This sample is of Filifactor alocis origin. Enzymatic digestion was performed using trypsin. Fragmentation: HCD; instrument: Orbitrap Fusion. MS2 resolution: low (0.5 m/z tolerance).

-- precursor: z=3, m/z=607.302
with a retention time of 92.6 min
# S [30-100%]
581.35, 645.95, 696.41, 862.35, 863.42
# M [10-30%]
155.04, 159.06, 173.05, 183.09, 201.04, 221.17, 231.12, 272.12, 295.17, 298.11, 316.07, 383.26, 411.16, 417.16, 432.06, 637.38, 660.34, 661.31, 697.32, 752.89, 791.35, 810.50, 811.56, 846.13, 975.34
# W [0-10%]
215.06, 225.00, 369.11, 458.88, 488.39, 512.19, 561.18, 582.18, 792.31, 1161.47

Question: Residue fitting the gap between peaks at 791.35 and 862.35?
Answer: Here the gap is 71.00, a match for alanine (A) with its residue mass of 71.04.

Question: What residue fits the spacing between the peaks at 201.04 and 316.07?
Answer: The peaks are 115.03 apart, matching aspartate (D) with residue mass 115.03.

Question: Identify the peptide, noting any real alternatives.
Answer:
  EADLTEWIAMVEREK | high, 99%

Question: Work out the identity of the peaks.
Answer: 159.06 -> imm(W); 173.05 -> a2; 183.09 -> b2-H2O; 201.04 -> b2; 298.11 -> b3-H2O; 316.07 -> b3; 411.16 -> b4-H2O; 432.06 -> y3 or y7++; 488.39 -> y8++; 512.19 -> b5-H2O; 561.18 -> y4; 581.35 -> y9++; 645.95 -> y10++; 660.34 -> y5; 696.41 -> y11++; 752.89 -> y12++; 791.35 -> y6; 792.31 -> y6 M+1; 810.50 -> y13++; 846.13 -> y14++; 862.35 -> y7; 863.42 -> y7 M+1; 975.34 -> y8; 1161.47 -> y9

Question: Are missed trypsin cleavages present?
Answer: Total missed: 1 (after R13).

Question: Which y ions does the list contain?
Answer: y4, y5, y6, y7, y8, y9, y10, y11, y12, y13 and y14.

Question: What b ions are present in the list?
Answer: b2 and b3.

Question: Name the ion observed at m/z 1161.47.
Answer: The identity of the m/z 1161.47 peak is y9: the last 9 residues (WIAMVEREK), charge 1+.